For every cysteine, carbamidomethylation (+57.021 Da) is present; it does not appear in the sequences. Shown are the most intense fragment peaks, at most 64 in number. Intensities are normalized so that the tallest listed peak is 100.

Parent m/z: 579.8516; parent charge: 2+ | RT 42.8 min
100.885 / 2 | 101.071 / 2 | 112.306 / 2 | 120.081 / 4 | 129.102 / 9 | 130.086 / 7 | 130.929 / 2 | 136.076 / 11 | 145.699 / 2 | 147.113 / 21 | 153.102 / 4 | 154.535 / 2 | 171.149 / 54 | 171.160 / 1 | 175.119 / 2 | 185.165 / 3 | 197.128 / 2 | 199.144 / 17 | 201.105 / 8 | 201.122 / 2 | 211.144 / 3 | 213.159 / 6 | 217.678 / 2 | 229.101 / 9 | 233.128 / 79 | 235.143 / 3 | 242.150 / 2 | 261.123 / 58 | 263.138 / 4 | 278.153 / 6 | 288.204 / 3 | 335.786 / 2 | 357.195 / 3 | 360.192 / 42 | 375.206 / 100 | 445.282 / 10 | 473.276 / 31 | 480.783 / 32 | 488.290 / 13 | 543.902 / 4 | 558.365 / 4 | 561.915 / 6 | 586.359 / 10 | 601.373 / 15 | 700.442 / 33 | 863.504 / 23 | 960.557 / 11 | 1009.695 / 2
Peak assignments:
* 147.11 = y1
* 278.15 = y2
* 375.21 = y3
* 488.29 = y4
* 601.37 = y5
* 700.44 = y6
* 863.50 = y7
* 960.56 = y8
* 480.78 = y8++
* 199.14 = b2
* 129.10 = y1-H2O
* 130.09 = y1-NH3
* 261.12 = y2-NH3
* 357.20 = y3-H2O
* 171.15 = a2
* 185.17 = int. VI-CO
* 197.13 = int. VP
* 201.11 = int. PM-CO
* 211.14 = int. IP
* 213.16 = int. VI
* 229.10 = int. PM
* 235.14 = int. YV-CO
* 263.14 = int. YV
* 360.19 = int. VPY
* 473.28 = int. PYVI
* 586.36 = int. PYVII
* 136.08 = Imm-Y
Proposed peptide: VVPYVIIPMK (prob. 99%)
Modifications: none | Calculated mass: 1157.6882 Da | Precursor mass error: +0.4 ppm | Bonds covered: 8 of 9 | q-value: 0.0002 | Neutral mass: 1157.689 Da | Order not shown by the fragments: none

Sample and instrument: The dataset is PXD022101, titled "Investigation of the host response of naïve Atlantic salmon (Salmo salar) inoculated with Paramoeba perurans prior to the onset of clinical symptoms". Sample from Salmo salar. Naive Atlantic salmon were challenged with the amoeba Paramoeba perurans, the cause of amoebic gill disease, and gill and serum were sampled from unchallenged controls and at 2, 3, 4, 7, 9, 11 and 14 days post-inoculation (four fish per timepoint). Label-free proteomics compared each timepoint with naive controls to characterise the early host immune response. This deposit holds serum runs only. Recorded for this sample: material: blood serum. Proteins were subjected to digestion with trypsin. Acquired on Q Exactive with HCD.